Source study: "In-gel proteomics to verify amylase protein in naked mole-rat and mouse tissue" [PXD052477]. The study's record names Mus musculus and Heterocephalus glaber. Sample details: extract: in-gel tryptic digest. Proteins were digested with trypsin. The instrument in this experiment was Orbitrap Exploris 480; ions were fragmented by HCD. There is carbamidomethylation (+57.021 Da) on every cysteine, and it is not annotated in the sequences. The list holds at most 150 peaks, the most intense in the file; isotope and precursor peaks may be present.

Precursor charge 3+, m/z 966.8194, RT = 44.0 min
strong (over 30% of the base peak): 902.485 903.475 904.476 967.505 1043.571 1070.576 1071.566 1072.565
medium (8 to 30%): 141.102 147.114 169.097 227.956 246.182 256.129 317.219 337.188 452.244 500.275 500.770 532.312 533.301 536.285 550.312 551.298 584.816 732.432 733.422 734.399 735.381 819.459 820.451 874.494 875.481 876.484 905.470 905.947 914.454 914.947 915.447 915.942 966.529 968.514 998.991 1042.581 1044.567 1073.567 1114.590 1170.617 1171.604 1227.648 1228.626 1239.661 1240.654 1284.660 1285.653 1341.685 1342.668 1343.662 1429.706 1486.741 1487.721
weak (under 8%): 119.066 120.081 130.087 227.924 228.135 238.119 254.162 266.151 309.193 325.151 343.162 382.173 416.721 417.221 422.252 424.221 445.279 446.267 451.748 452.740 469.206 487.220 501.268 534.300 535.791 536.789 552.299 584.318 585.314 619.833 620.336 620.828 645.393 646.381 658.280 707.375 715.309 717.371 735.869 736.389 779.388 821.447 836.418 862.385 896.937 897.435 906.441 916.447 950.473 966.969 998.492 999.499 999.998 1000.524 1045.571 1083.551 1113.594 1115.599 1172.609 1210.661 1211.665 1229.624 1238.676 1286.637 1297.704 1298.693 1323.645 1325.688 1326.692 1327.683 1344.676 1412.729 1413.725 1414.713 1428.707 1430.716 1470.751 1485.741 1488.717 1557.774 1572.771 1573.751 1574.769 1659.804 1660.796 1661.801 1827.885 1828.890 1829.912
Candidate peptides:
1. RPPAQ(deam)PSPAPAPASSGSGGGGFFSSLSQAVK (0.90)
Modifications: deamidation on Q5; Molecular formula: C127H196N36O42; Monoisotopic mass: 2897.4308 Da; Precursor mass error: +1.9 ppm; Explained intensity: 59%; Cleavages seen: 26 of 30; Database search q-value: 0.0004; Protein match: Synapsin-2 (Syn2, A0AAX6QK57); Taxon: Heterocephalus glaber
Annotation: 147.114 y1, 246.182 y2, 317.219 y3, 445.279 y4, 532.312 y5, 645.393 y6, 732.432 y7, 819.459 y8, 1113.594 y10, 1170.617 y11, 1227.648 y12, 1284.660 y13, 1341.685 y14, 1428.707 y15, 1485.741 y16, 1572.771 y17, 1659.804 y18, 1827.885 y20, 914.454 y20++, 998.492 y22++, 254.162 b2, 422.252 b4, 551.298 b5, 735.381 b7, 416.721 b8++, 903.475 b9, 452.244 b9++, 1000.524 b10, 500.770 b10++, 1071.566 b11, 536.285 b11++, 584.816 b12++, 1239.661 b13, 620.336 b13++, 1326.692 b14, 1413.725 b15, 707.375 b15++, 1470.751 b16, 735.869 b16++, 1557.774 b17, 779.388 b17++, 836.418 b19++, 130.087 y1-NH3, 1323.645 y14-H2O, 905.947 y20-NH3++, 717.371 b7-H2O, 875.481 a9, 1043.571 a11, 1211.665 a13, 1298.693 a14, 141.102 internal-PA-CO, 169.097 internal-PA, 238.119 internal-SPA-H2O, 256.129 internal-SPA, 266.151 internal-PPA, 337.188 internal-PAPA, 343.162 internal-PASS, 424.221 internal-PAPAS, 487.220 internal-PASSGS, 120.081 F immonium, 417.221 b8++ 13C, 501.268 b10++ 13C, 536.789 b11++ 13C, 552.299 b5 13C, 585.314 b12++ 13C, 736.389 b7 13C, 876.484 a9 13C, 904.476 b9 13C, 906.441 y20-NH3++ 13C, 1044.567 a11 13C, 1045.571 a11 13C2, 1072.565 b11 13C, 1073.567 b11 13C2, 1114.590 y10 13C, 1115.599 y10 13C2, 1240.654 b13 13C, 1285.653 y13 13C, 1486.741 y16 13C, 1660.796 y18 13C, 1661.801 y18 13C2, 1828.890 y20 13C